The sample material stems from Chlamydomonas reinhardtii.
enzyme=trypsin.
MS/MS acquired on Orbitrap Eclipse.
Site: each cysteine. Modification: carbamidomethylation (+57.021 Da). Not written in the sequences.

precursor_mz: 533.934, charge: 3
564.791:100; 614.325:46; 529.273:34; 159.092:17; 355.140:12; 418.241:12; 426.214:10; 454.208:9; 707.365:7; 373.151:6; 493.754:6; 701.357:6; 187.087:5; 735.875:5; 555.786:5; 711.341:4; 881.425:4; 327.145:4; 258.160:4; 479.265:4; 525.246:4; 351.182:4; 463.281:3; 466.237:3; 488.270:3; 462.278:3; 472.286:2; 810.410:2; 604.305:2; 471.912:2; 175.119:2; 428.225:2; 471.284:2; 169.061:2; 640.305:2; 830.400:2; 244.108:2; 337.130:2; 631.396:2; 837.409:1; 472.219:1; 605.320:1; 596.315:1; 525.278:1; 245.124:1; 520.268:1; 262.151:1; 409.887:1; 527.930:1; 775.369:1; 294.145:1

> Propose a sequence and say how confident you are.
EGWVAAREPADGVSR (confidence 0.99)

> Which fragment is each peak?
y11++ (564.791) | y12++ (614.325) | y10++ (529.273) | imm(W) (159.092) | b3-H2O (355.140) | y4 (418.241) | b4-H2O (454.208) | y13++ (707.365) | b3 (373.151) | y9++ (493.754) | y7 (701.357) | y14++ (735.875) | y11-H2O++ (555.786) | b8-H2O (881.425) | b5-H2O (525.246) | y7++ (351.182) | y6 (604.305) | y13+++ (471.912) | y1 (175.119) | internal AARE (428.225) | b2-H2O (169.061) | y8 (830.400) | internal GW (244.108) | b4 (472.219) | y12-H2O++ (605.320) | y2-NH3 (245.124) | y10-H2O++ (520.268) | y2 (262.151) | y12+++ (409.887) | prec-H2O+++ (527.930) | y6-NH3++ (294.145)